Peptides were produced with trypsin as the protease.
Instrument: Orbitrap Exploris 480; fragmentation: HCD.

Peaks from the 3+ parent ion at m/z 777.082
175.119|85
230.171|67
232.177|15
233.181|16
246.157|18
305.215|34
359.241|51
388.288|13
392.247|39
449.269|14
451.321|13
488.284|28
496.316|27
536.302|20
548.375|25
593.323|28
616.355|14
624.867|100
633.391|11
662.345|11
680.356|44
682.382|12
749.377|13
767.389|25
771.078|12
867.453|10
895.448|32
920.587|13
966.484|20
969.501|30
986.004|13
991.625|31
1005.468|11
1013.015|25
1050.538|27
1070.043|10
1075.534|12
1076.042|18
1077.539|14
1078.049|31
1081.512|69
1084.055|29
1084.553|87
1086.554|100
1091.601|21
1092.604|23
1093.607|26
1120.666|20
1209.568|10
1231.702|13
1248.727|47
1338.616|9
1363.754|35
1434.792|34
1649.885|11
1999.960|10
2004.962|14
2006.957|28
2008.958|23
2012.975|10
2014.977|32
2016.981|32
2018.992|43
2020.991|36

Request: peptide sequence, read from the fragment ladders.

Since the precursor at m/z 777.082 has charge 3+, its neutral mass is 2328.224 Da.

y ladder from the C-terminus, baseline water + proton = 19.018:
y1 175.119: +156.101 = R
y2 246.157: +71.038 = A
y3 359.241: +113.084 = L/I
y4 488.284: +129.043 = E
y5 920.587: +432.303 = K(+304.21)
y6 991.625: +71.038 = A
y7 1120.666: +129.041 = E
y8 1248.727: +128.061 = Q
y9 1363.754: +115.027 = D
y10 1434.792: +71.038 = A
y12 1649.885: +215.093 = a gap that fits N + T, or Q + S (order open)
Subtracting the last y ion from MH+: 679.35 = an unread stretch

b-ion ladder, read starting at the N-terminus, from a single proton (1.007):
b1 392.247: +391.240 = S with the terminal +304.21
b2 449.269: +57.022 = G
b3 536.302: +87.033 = S
b4 593.323: +57.021 = G
b5 680.356: +87.033 = S
b6 767.389: +87.033 = S
b7 895.448: +128.059 = Q
b8 966.484: +71.036 = A
b9 1081.512: +115.028 = D
b10 1209.568: +128.056 = Q
b11 1338.616: +129.048 = E

Answer: the peptide is [TMTpro]-SGSGSSQADQEAK[TMTpro]ELAR, with calculated mass 2328.217 Da. Telling L from I takes more than these masses.

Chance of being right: 99%
Peak assignments: 175.119 y1, 246.157 y2, 359.241 y3, 488.284 y4, 920.587 y5, 991.625 y6, 496.316 y6++, 1120.666 y7, 1248.727 y8, 624.867 y8++, 1363.754 y9, 682.382 y9++, 1434.792 y10, 1649.885 y12, 969.501 y16++, 392.247 b1, 449.269 b2, 536.302 b3, 593.323 b4, 680.356 b5, 767.389 b6, 895.448 b7, 966.484 b8, 1081.512 b9, 1209.568 b10, 1338.616 b11, 986.004 b14++, 1231.702 y8-NH3, 616.355 y8-NH3++, 662.345 b5-H2O, 749.377 b6-H2O, 867.453 a7, 771.078 prec-H2O+++, 633.391 int. EAK[TMTpro], 305.215 tag ion